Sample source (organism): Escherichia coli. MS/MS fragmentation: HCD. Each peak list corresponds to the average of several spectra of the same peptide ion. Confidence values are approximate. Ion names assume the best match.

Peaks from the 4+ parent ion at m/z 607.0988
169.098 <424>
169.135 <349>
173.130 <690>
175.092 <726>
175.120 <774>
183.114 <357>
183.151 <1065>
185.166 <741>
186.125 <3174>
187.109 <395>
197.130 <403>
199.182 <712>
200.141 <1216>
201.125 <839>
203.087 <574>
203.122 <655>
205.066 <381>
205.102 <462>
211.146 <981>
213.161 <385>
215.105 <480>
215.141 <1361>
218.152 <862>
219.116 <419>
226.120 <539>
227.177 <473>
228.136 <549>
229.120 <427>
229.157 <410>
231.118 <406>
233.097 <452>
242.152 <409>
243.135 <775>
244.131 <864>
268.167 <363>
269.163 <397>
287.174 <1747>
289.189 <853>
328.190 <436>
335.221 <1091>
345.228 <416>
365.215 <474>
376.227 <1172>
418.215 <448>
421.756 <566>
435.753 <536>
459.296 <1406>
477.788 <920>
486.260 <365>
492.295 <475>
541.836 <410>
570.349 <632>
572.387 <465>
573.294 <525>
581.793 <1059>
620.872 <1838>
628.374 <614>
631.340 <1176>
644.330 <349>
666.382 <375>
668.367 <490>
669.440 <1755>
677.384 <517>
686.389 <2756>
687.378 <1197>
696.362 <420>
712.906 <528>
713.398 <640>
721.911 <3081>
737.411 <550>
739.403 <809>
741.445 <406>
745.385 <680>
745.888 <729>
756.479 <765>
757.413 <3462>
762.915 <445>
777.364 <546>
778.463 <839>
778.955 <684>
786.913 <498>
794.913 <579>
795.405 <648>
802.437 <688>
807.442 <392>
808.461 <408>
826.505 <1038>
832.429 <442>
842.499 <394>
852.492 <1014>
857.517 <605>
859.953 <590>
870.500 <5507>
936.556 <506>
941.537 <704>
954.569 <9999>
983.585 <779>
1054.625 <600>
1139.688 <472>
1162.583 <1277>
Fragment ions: 218.152 = y(2) +AK; 289.189 = y(3) +A; 459.296 = y(5) +GL; 572.387 = y(6) +L; 669.440 = y(7) +P; 335.221 = y(7)^2; 857.517 = y(9) +TS; 954.569 = y(10) +P; 477.788 = y(10)^2; 541.836 = y(11)^2 +K; 1139.688 = y(12) +G; 570.349 = y(12)^2; 620.872 = y(13)^2 +T; 721.911 = y(15)^2 +AM; 243.135 = b(2) +LE; 486.260 = b(4) +DK; 573.294 = b(5) +S; 757.413 = b(7) +IA; 870.500 = b(8) +L; 435.753 = b(8)^2; 983.585 = b(9) +L; 492.295 = b(9)^2; 1054.625 = b(10) +A; 200.141 = y(2)-H2O; 201.125 = y(2)-NH3; 936.556 = y(10)-H2O; 677.384 = y(14)-H2O^2; 712.906 = y(15)-H2O^2; 713.398 = y(15)-NH3^2; 668.367 = b(6)-H2O; 739.403 = b(7)-H2O; 852.492 = b(8)-H2O; 215.141 = a(2); 842.499 = a(8); 175.092 = internal AM-CO; 183.151 = internal PL-CO; 186.125 = internal GK; 199.182 = internal LL-CO; 203.087 = internal AM; 205.102 = internal MT-CO; 211.146 = internal PL; 227.177 = internal LL; 233.097 = internal MT; 242.152 = internal GLA; 244.131 = internal DK; 268.167 = internal PLG; 269.163 = internal TGK-H2O; 287.174 = internal TGK; 418.215 = internal MTGK
Possible peptides: {"LEDKSIALLAMTGKPTSPLGLAAK": 0.99}
Formula: C108H189N27O33S | Calculated monoisotopic mass: 2424.3662 Da | Intensity explained: 64% | From protein: Arabinose 5-phosphate isomerase GutQ (gutQ, P17115) | Location: 112-135 | Species: Escherichia coli